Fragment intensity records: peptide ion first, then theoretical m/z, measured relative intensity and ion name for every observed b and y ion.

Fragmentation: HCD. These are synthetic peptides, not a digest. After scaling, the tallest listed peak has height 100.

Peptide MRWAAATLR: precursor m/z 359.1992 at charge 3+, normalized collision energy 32
'175.119' '100' [y1] | '288.149' '18' [b2] | '288.203' '23' [y2] | '389.251' '28' [y3] | '460.288' '29' [y4] | '474.228' '9' [b3] | '531.325' '12' [y5] | '545.265' '26' [b4] | '616.302' '11' [b5]

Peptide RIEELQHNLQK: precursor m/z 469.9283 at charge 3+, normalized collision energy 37
'147.113' '23' [y1] | '200.121' '1' [b3++] | '264.642' '1' [b4++] | '270.192' '8' [b2] | '275.171' '7' [y2] | '320.182' '7' [y5++] | '321.184' '1' [b5++] | '385.214' '1' [b6++] | '388.255' '7' [y3] | '399.235' '33' [b3] |
'440.754' '2' [y7++] | '453.743' '46' [b7++] | '510.765' '100' [b8++] | '528.278' '98' [b4] | '567.307' '18' [b9++] | '631.336' '2' [b10++] | '639.357' '16' [y5] | '641.362' '44' [b5] | '767.416' '2' [y6] | '769.420' '94' [b6] |
'880.500' '1' [y7] | '906.479' '7' [b7] | '1020.522' '2' [b8]

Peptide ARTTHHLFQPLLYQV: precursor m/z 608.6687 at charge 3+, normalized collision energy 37
'118.086' '7' [y1] | '246.145' '5' [y2] | '352.683' '27' [b6++] | '409.225' '27' [b7++] | '430.241' '1' [b4] | '482.759' '26' [b8++] | '546.789' '100' [b9++] | '567.300' '12' [b5] | '595.315' '20' [b10++] | '629.353' '2' [y10++] |
'651.857' '24' [b11++] | '704.359' '8' [b6] | '708.399' '4' [b12++] | '817.443' '8' [b7] | '964.511' '9' [b8] | '1092.570' '11' [b9]